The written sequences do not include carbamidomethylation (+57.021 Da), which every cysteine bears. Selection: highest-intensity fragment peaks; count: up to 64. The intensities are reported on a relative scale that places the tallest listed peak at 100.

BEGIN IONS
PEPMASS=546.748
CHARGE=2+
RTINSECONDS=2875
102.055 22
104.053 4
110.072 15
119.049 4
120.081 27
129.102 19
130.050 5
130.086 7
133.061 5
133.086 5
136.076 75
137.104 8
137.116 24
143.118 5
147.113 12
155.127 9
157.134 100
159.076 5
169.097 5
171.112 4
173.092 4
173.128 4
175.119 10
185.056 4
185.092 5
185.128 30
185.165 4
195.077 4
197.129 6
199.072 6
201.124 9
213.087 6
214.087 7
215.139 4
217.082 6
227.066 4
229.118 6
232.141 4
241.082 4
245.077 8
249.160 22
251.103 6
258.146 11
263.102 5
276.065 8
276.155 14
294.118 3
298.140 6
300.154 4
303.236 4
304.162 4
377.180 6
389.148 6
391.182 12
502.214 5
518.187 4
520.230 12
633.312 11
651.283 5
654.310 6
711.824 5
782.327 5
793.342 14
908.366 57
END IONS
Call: AIDCLEDEK
Estimated confidence: secure, 99%
Modified residues: only the fixed ones | Chemical formula: C44H73N11O19S | Intensity explained: 46% | Residues the ladder does not order: A1-I2
Assignments:
147.113 y1
276.155 y2
391.182 y3
520.230 y4
633.312 y5
793.342 y6
908.366 y7
185.128 b2
300.154 b3
129.102 y1-H2O
130.086 y1-NH3
258.146 y2-H2O
502.214 y4-H2O
157.134 a2
389.148 int(IDC)
102.055 imm. E

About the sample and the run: The specimen is from Homo sapiens. Sample details: material: formalin-fixed paraffin-embedded tumor tissue; clinical group: diffuse large B-cell lymphoma; mixed: patient tumor and super-SILAC cell line standard; extract: tryptic peptides, strong anion exchange fractionation. How were the ions fragmented? By HCD.